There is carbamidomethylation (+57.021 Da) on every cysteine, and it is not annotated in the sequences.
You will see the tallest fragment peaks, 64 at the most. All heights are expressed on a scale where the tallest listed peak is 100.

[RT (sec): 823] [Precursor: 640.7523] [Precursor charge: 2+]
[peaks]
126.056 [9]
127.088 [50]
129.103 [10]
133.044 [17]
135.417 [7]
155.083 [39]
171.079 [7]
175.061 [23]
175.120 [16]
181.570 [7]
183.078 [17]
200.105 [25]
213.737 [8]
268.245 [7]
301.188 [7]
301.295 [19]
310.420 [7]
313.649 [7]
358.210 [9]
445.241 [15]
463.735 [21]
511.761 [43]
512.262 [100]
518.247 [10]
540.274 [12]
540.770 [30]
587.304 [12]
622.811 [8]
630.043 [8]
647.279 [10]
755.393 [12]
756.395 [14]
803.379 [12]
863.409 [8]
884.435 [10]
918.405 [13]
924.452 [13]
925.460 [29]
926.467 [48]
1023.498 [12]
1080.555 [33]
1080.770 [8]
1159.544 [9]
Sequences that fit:
1. DSCDGVECGPGK (0.90)
Modifications: only the fixed ones | Precursor error: +7.1 ppm | Share of listed intensity explained: 11% | Bonds covered: 6 of 11 | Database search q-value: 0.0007 | Protein match: Follistatin-related protein 3 (FSTL3, O95633) | Position in protein: 97-108 | Precursor neutral mass: 1279.490 Da
Assigned peaks: 301.188 [y3], 358.210 [y4], 518.247 [y5], 647.279 [y6], 803.379 [y8], 918.405 [y9], 129.103 [y1-H2O], 133.044 [Imm-C(cam)]

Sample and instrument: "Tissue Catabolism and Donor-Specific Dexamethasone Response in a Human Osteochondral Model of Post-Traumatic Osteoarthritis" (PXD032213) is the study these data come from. The sample was sourced from Homo sapiens. Recorded for this sample: material: explant culture medium; clinical group: normal (Collins grade 0-1); treatment: no treatment; time: pooled medium days 3-21; medium: low-glucose phenol red-free DMEM. Proteins were digested with trypsin. Spectra from Q Exactive HF-X, fragmentation method HCD.